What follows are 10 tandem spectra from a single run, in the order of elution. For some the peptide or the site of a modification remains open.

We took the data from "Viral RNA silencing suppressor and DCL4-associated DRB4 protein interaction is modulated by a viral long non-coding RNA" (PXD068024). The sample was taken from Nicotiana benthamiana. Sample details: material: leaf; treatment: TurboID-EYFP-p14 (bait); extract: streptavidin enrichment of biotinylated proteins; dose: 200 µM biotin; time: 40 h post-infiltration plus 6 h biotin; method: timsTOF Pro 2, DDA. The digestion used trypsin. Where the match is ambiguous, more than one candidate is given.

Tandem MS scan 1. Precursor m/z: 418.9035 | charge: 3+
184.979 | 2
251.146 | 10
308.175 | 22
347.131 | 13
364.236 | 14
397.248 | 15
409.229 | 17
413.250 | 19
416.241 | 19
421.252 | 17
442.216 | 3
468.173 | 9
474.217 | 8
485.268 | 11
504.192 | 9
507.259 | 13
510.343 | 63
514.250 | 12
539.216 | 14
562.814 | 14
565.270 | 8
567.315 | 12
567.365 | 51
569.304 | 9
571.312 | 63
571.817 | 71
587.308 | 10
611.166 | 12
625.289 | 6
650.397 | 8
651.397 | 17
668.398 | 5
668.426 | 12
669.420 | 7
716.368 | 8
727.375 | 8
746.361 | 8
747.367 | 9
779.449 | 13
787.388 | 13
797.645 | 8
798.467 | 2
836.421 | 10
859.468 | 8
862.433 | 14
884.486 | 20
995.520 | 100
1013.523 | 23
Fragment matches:
mz,ion
397.248,y3+ +HLK
510.343,y4+ +L
567.365,y5+ +G
668.398,y6+ +T
884.486,y8+ +SE
1013.523,y9+ +E
507.259,y9++
571.312,y10++ +K
587.308,b5+
995.520,b9+
650.397,y6-H2O+
779.449,y7-H2O+
569.304,b5-H2O+
727.375,b7-H2O+
364.236,internal-LHL
474.217,internal-KESE
571.817,y10++ M+1
Rank 1: LKESETGLHLK [secure, 99%]
PTMs: none; Chemical formula: C55H95N15O18

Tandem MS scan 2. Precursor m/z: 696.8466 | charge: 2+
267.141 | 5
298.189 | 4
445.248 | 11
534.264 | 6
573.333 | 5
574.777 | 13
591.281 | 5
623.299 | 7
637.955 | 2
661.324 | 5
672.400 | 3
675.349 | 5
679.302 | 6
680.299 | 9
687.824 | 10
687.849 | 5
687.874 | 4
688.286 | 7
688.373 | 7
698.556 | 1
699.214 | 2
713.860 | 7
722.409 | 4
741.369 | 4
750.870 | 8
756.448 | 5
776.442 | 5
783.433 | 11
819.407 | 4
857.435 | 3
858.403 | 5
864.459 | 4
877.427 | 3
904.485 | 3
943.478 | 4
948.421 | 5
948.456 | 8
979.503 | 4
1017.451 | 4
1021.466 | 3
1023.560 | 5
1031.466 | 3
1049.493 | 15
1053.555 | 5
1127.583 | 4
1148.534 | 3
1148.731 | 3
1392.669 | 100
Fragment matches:
mz,ion
661.324,y6+
948.421,y9+ +SAE
1049.493,y10+ +T
1148.534,y11+ +V
574.777,y11++
623.299,y12++ +P
445.248,b4+
1031.466,y10-H2O+
687.824,precursor-H2O++
1392.669,precursor+
Rank 1: FPVTSAEVSQDGR [probable, 90%]
PTMs: none; Chemical formula: C59H93N17O22

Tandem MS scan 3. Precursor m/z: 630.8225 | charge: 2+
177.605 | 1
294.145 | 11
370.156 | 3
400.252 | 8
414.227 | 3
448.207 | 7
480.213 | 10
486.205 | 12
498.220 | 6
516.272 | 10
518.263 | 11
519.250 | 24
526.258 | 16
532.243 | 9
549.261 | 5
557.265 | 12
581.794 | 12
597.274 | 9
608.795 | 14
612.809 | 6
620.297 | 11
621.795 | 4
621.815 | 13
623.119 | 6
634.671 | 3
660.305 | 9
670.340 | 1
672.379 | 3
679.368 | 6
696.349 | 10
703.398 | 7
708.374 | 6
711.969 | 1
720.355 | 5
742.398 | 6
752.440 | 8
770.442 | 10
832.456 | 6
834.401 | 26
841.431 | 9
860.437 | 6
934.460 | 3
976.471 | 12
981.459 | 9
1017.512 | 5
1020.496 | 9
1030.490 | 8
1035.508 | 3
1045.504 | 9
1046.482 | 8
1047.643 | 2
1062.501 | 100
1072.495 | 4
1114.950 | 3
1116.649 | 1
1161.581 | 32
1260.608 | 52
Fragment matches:
mz,ion
519.250,y5+
860.437,y8+ +DLL
1062.501,y10+ +SD
1161.581,y11+ +V
742.398,b7+
498.220,b5-H2O+
621.815,precursor-H2O++
Rank 1: VVSDDLLNSGNK [probable, 90%]
PTMs: none; Chemical formula: C52H89N15O21

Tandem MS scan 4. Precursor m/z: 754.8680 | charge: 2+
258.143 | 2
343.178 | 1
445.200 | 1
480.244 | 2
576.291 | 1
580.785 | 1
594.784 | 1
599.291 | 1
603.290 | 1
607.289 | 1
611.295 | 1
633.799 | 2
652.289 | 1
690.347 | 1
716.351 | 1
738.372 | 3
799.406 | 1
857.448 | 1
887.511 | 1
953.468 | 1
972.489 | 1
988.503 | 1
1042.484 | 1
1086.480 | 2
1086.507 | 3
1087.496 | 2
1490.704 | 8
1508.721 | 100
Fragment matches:
mz,ion
652.289,y5+
576.291,y9++
633.799,y10++ +D
690.347,y11++ +L
857.448,b7+
1086.507,b9+ +ND
258.143,y2-H2O+
738.372,b6-H2O+
953.468,b8-H2O+
1508.721,precursor+
Rank 1: ELDRELTNDFEK [probable, 90%]
PTMs: none; Chemical formula: C64H101N17O25

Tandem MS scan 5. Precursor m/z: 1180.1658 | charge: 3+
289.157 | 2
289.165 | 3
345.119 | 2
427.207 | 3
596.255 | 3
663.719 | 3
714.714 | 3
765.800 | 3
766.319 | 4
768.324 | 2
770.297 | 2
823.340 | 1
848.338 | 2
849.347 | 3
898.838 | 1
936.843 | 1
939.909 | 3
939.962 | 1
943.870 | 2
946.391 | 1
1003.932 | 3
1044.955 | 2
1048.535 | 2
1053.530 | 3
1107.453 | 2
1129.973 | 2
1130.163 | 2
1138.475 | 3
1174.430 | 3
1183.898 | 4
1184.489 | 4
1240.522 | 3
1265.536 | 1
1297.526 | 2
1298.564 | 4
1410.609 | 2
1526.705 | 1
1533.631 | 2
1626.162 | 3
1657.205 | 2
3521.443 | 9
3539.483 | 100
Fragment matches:
mz,ion
289.165,y2+ +NR
848.338,y7+
1533.631,b14+
1138.475,b21++
1240.522,b23++ +GF
1297.526,b24++ +N
1410.609,b26++ +PE
823.340,b15-NH3++
1129.973,b21-NH3++
Rank 1: GAVSM[+15.9949]NEDDVREDVEPEQASTGFNPEEADDNR [uncertain, 60%]

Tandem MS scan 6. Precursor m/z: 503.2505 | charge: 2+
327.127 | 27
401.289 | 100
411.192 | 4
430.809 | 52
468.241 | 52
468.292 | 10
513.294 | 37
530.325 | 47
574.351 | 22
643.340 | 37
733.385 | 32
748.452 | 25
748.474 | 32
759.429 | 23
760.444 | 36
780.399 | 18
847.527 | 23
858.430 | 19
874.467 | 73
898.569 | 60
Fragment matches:
mz,ion
401.289,y3+ +LLR
530.325,y4+ +E
759.429,y6+ +TQ
874.467,y7+ +D
513.294,y4-NH3+
Rank 1: MDTQELLR [secure, 98%]
PTMs: none; Chemical formula: C41H72N12O15S; From protein: Acetyl-coenzyme A carboxylase carboxyl transferase subunit alpha, chloroplastic (LOC107789406, A0A1S3ZQP8); Position in protein: 390-397

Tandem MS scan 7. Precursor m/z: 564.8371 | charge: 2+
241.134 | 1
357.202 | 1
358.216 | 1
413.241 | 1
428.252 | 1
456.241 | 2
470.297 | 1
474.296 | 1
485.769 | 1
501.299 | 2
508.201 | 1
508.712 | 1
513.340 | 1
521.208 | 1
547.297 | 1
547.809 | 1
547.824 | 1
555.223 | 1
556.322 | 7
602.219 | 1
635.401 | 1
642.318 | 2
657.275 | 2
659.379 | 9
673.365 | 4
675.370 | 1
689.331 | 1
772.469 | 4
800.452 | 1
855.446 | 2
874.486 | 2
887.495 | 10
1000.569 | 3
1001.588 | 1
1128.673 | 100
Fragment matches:
mz,ion
474.296,y4+
659.379,y6+ +AN
772.469,y7+ +I
887.495,y8+ +D
1000.569,y9+ +I
470.297,b4+
556.322,precursor-NH3++
1128.673,precursor+
413.241,internal-IDIA
Rank 1: KIDIANSVLR [secure, 99%]
PTMs: none; Chemical formula: C49H89N15O15

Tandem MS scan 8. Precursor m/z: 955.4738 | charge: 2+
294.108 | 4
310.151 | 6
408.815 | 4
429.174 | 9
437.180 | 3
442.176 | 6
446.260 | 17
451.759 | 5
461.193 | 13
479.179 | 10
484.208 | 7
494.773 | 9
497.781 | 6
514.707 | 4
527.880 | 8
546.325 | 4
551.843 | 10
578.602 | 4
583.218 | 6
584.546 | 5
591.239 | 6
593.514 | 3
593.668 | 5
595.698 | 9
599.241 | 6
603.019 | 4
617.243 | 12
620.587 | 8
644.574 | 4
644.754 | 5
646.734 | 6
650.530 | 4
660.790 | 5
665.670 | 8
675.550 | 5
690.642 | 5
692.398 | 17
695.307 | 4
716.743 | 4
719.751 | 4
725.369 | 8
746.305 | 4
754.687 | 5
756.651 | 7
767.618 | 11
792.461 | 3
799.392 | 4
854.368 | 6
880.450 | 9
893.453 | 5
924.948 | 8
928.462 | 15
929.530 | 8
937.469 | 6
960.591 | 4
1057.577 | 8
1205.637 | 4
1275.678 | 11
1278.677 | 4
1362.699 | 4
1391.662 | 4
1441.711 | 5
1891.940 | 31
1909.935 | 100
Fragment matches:
mz,ion
446.260,y4+
692.398,y6+ +FV
1057.577,y9+ +EHV
1275.678,y11+ +AF
1362.699,y12+ +S
725.369,y13++ +S
461.193,b6+
617.243,b8-H2O+
1909.935,precursor+
Rank 1: GGTSASSSAFEHVFVGEIK [probable, 90%]
PTMs: none; Chemical formula: C84H128N22O29

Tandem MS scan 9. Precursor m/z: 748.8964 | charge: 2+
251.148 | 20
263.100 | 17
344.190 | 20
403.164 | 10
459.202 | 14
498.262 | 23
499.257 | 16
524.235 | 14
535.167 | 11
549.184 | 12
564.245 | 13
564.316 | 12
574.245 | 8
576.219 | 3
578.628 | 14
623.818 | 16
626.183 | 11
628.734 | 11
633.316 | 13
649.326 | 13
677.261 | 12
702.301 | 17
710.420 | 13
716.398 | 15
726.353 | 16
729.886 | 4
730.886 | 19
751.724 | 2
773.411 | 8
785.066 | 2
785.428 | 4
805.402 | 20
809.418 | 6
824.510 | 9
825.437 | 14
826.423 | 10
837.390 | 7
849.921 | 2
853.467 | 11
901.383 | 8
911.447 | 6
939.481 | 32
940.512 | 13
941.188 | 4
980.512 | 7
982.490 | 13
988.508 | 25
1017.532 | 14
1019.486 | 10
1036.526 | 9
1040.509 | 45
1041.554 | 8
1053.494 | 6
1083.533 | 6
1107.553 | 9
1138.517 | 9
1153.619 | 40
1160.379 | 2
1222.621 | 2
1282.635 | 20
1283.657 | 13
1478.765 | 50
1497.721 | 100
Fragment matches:
mz,ion
498.262,y4+
710.420,y6+ +VL
825.437,y7+ +D
939.481,y8+ +N
1040.509,y9+ +T
1153.619,y10+ +I
1282.635,y11+ +E
633.316,y11-NH3++
982.490,b9-NH3+
Rank 1: TLEITNDVLSTYK [secure, 99%]
PTMs: none; Chemical formula: C66H109N15O24

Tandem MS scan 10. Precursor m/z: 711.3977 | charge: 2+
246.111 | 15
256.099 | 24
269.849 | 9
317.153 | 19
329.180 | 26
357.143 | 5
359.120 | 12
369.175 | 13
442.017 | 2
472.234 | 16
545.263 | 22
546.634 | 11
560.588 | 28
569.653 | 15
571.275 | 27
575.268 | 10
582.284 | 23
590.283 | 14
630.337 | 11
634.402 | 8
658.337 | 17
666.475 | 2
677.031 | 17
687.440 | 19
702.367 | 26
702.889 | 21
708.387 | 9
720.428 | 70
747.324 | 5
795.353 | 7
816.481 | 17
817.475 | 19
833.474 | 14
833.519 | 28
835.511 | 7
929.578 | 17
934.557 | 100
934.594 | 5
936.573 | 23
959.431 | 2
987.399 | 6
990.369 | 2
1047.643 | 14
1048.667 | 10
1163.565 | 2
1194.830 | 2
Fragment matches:
mz,ion
720.428,y6+
833.519,y7+ +I
934.557,y8+ +T
1047.643,y9+ +L
702.367,b7+
816.481,y7-NH3+
357.143,b4-H2O+
571.275,b6-H2O+
246.111,a3+
702.889,precursor-NH3++
Rank 1: TDGTLTIYSPLIK [probable, 90%]
PTMs: none; Chemical formula: C65H108N14O21